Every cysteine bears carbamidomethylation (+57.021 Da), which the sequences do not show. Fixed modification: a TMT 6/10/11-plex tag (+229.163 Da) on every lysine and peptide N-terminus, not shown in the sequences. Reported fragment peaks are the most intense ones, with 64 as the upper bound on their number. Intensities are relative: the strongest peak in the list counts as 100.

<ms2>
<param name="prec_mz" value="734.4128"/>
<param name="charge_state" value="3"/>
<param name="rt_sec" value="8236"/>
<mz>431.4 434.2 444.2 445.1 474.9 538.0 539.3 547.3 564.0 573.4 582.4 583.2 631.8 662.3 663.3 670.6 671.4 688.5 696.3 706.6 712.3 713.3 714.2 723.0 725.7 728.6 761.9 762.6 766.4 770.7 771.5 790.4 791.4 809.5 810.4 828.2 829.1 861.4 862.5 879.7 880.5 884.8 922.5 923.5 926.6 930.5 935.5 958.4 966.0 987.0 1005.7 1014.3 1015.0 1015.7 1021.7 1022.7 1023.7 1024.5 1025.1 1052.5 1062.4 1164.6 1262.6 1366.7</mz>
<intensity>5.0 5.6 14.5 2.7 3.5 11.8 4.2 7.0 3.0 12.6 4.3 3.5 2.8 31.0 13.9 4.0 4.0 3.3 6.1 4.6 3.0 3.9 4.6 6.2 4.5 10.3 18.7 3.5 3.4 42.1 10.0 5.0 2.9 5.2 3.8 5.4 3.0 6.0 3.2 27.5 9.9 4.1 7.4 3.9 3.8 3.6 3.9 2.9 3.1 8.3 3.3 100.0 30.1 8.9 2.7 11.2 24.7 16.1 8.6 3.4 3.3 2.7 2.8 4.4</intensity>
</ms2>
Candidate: GFLDQASGSAVLLLRPGDR [99%]
Molecular formula: C94[13C]4H162N27[15N]O29 | Mass error: -0.1 ppm | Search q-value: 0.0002 | Neutral mass: 2200.217 Da | Order taken from the database: G1-F2, S7-V11, L14-R15, P16-D18
Fragment assignments: 444.2 (y4), 713.3 (y6), 706.6 (y14^2+), 770.7 (y15^2+), 434.2 (b2), 547.3 (b3), 662.3 (b4), 790.4 (b5), 861.4 (b6), 1262.6 (b11), 631.8 (b11^2+), 688.5 (b12^2+), 879.7 (b15^2+), 1014.3 (b18^2+), 696.3 (y6-17), 809.5 (y7-17), 922.5 (y8-17), 930.5 (b7-18), 538.0 (b9-18^2+), 573.4 (b10-18^2+), 761.9 (y15-17^2+ or y15-18^2+), 728.6 (precursor-18^3+), 445.1 (y4 iso1), 663.3 (b4 iso1), 791.4 (b5 iso1), 862.5 (b6 iso1), 923.5 (y8-17 iso1)

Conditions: The sample was obtained from Homo sapiens. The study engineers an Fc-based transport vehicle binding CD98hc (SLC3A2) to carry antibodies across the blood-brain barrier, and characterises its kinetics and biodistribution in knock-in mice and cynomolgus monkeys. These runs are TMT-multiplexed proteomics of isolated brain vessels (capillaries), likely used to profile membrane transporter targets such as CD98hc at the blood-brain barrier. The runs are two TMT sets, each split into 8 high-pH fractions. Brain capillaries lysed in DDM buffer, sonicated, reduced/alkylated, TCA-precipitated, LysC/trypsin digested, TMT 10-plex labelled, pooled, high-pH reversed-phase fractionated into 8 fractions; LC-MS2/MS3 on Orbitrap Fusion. Protein cleavage by trypsin. Fragmentation was carried out by CID, with Orbitrap Fusion as the instrument. Fragment m/z values are accurate only to about 0.5.